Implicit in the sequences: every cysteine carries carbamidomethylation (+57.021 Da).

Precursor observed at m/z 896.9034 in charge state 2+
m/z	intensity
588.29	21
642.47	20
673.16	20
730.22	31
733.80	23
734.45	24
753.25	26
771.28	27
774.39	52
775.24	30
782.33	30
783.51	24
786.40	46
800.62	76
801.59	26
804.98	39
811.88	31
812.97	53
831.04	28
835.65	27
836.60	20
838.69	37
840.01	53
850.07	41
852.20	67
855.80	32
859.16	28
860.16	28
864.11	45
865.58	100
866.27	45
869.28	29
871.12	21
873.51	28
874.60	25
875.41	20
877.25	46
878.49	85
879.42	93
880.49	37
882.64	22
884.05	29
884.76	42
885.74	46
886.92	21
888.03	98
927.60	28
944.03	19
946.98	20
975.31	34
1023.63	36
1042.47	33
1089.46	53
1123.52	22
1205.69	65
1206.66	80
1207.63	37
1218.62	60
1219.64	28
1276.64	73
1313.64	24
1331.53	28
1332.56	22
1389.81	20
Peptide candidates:
1. AANFIAYDSSFSEDQK | 0.90
Mass error: -1.6 ppm
Matched intensity: 18%
Backbone bonds with an ion: 6 of 15
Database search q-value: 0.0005
From protein: peptidylprolyl isomerase (KP509_39G059500, A0A8T2Q1T4)
Protein's organism: Ceratopteris richardii
Neutral mass: 1791.792 Da
Order taken from the database: A1-F4, F11-K16
Fragment assignments:
588.29	21	b6
642.47	20	?
673.16	20	?
730.22	31	?
733.80	23	?
734.45	24	b7-NH3
753.25	26	y6
771.28	27	?
774.39	52	?
775.24	30	?
782.33	30	?
783.51	24	?
786.40	46	?
800.62	76	?
801.59	26	?
804.98	39	?
811.88	31	?
812.97	53	?
831.04	28	?
835.65	27	?
836.60	20	?
838.69	37	?
840.01	53	?
850.07	41	?
852.20	67	?
855.80	32	?
859.16	28	?
860.16	28	?
864.11	45	?
865.58	100	?
866.27	45	b8
869.28	29	?
871.12	21	?
873.51	28	?
874.60	25	?
875.41	20	?
877.25	46	?
878.49	85	?
879.42	93	?
880.49	37	?
882.64	22	?
884.05	29	?
884.76	42	?
885.74	46	?
886.92	21	?
888.03	98	p-H2O²⁺
927.60	28	y8
944.03	19	?
946.98	20	?
975.31	34	?
1023.63	36	?
1042.47	33	y9
1089.46	53	?
1123.52	22	?
1205.69	65	y10
1206.66	80	?
1207.63	37	?
1218.62	60	?
1219.64	28	?
1276.64	73	y11
1313.64	24	?
1331.53	28	?
1332.56	22	?
1389.81	20	y12

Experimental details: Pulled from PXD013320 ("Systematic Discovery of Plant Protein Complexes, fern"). The specimen is from Ceratopteris richardii. Frozen fronds powdered, extracted in Tris/NaCl/NP40 buffer, fractionated by SEC (BioSep SEC-s4000), SP3 bead digestion with trypsin, C18 desalting, Orbitrap Fusion data-dependent CID, 75 min gradient. The proteins had been digested by trypsin. Which instrument? Orbitrap Fusion. Fragment tolerance: 0.5 m/z.